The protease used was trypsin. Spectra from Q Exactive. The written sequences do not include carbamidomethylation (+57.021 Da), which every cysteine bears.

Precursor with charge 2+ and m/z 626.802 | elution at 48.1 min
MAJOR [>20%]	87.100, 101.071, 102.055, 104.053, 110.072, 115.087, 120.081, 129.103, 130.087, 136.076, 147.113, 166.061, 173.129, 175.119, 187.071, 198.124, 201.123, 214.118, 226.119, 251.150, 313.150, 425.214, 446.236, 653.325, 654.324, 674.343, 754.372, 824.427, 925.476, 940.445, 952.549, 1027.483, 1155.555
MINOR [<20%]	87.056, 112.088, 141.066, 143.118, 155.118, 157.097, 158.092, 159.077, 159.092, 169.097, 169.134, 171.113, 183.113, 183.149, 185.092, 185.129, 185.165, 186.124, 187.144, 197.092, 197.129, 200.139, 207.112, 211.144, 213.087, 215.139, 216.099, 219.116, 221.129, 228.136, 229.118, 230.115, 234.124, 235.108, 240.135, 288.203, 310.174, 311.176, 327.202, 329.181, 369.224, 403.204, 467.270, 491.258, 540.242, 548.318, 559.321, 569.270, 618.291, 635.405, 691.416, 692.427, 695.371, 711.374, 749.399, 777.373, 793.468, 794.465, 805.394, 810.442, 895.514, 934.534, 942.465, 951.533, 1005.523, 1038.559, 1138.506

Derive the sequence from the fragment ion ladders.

In neutral form, the 2+ precursor at m/z 626.802 has a mass of 1251.589 Da.

We read the y series from the C-terminus, starting from water plus a proton (19.018):
y1 175.119: +156.101 = R
y3 425.214: +250.095 = a gap, perhaps S + Y
y4 540.242: +115.028 = D
y5 653.325: +113.083 = L/I
y6 754.372: +101.047 = T
y7 940.445: +186.073 = W
y8 1027.483: +87.038 = S
Delta mass, final y ion to intact peptide (MH+): 225.11 = a gap, perhaps P + Q

b series from the N-terminal end, starting value H+ (1.007):
b2 226.119: +225.112 = a gap, perhaps P + Q
b3 313.150: +87.031 = S

Combined: (225.112 Da)SWTLD(250.095 Da)R. These steps give only the mass of each gap. L = Leu or Ile.

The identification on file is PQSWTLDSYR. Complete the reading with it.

225.112 Da is PQ, whose residues add up to 225.111.
250.095 Da is SY, whose residues add up to 250.095.
The peptide's calculated mass is 1251.588 Da.

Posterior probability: 0.99
Assignments: 101.071 -> imm Q | 112.088 -> imm R-NH3 | 136.076 -> imm Y | 158.092 -> y1-NH3 | 159.092 -> imm W | 175.119 -> y1 | 198.124 -> a2 | 226.119 -> b2 | 313.150 -> b3 | 425.214 -> y3 | 540.242 -> y4 | 569.270 -> y9-H2O^2 | 618.291 -> parent-NH3^2 | 653.325 -> y5 | 754.372 -> y6 | 940.445 -> y7 | 1027.483 -> y8 | 1138.506 -> y9-NH3